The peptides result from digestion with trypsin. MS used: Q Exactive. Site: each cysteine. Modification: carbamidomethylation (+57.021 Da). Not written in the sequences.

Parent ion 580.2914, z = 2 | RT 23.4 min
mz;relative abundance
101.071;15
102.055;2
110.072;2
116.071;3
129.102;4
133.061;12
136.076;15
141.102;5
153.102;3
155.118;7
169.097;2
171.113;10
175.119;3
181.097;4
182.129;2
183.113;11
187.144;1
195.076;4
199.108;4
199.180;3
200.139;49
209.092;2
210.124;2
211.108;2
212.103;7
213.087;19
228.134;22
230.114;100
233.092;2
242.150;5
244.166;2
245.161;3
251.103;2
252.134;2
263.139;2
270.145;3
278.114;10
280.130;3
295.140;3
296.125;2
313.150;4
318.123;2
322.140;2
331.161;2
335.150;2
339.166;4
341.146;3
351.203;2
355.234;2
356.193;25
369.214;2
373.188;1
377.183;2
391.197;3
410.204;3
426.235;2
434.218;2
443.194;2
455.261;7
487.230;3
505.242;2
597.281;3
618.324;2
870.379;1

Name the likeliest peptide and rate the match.
NIQVYNPTPN
Probability: 99%
Close rivals: n/a

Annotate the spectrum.
ion	m/z
imm(Q)	101.071
y1+	133.061
imm(Y)	136.076
int. PT-CO	171.113
int. PT-H2O	181.097
int. PT	199.108
a2+	200.139
b2-H2O+	210.124
b2-NH3+	211.108
y2-H2O+	212.103
y2-NH3+	213.087
b2+	228.134
y2+	230.114
int. IQ	242.150
int. VY	263.139
int. YN	278.114
y3-H2O+	313.150
y3+	331.161
b3-NH3+	339.166
b3+	356.193
int. VYN	377.183
int. QVY	391.197
y4-H2O+	410.204
b4+	455.261
int. QVYN	505.242
b5+	618.324

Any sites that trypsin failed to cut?
None present.

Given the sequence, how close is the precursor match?
With a calculated m/z of 580.2907, the error comes to +1.1 ppm.